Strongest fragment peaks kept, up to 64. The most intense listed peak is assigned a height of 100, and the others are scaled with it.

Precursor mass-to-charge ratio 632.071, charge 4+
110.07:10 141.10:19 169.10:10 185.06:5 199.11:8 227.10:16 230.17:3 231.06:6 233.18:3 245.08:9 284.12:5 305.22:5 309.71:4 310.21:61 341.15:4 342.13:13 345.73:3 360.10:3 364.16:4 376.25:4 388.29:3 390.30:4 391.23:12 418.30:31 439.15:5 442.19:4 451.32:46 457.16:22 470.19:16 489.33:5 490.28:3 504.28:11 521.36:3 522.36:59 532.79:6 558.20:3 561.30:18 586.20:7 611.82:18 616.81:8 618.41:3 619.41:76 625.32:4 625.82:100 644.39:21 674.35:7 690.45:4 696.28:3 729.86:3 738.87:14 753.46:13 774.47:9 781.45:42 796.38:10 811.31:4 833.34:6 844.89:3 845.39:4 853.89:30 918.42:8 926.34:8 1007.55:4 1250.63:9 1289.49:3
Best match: [+304.2071]-LPEHPEGGEPEDDEAPAK[+304.2071]
ID confidence: 0.99
Also possible: nothing close
Modified residues: a TMTpro tag on the N-terminus and a TMTpro tag on K18
Monoisotopic mass: 2524.2579 Da
Bonds covered: 15 of 17
Species: Homo sapiens
Measured neutral mass: 2524.255 Da
Order not shown by the fragments: P2-E3, P5-E6
Peak annotations: 451.32 (y1), 522.36 (y2), 619.41 (y3), 310.21 (y3++), 690.45 (y4), 345.73 (y4++), 418.30 (b1), 644.39 (b3), 781.45 (b4), 391.23 (b4++), 1007.55 (b6), 504.28 (b6++), 532.79 (b7++), 561.30 (b8++), 1250.63 (b9), 625.82 (b9++), 674.35 (b10++), 738.87 (b11++), 796.38 (b12++), 853.89 (b13++), 918.42 (b14++), 616.81 (b9-H2O++), 729.86 (b11-H2O++), 844.89 (b13-H2O++), 390.30 (a1), 753.46 (a4), 141.10 (int(AP-CO)), 169.10 (int(AP)), 199.11 (int(PE-CO)), 227.10 (int(PE)), 231.06 (int(DD)), 245.08 (int(ED)), 284.12 (int(PEG)), 341.15 (int(PEGG)), 342.13 (int(PED)), 360.10 (int(EDD)), 364.16 (int(PEH)), 457.16 (int(PEDD)), 470.19 (int(PEGGE)), 586.20 (int(PEDDE)), 110.07 (imm. H), 305.22 (cleaved tag), 845.39 (b13-H2O++ isotope)

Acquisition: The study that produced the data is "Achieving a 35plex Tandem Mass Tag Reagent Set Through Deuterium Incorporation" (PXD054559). Organism: Homo sapiens. Recorded for this sample: material: cells. The enzyme used for digestion was trypsin. Acquired with HCD fragmentation.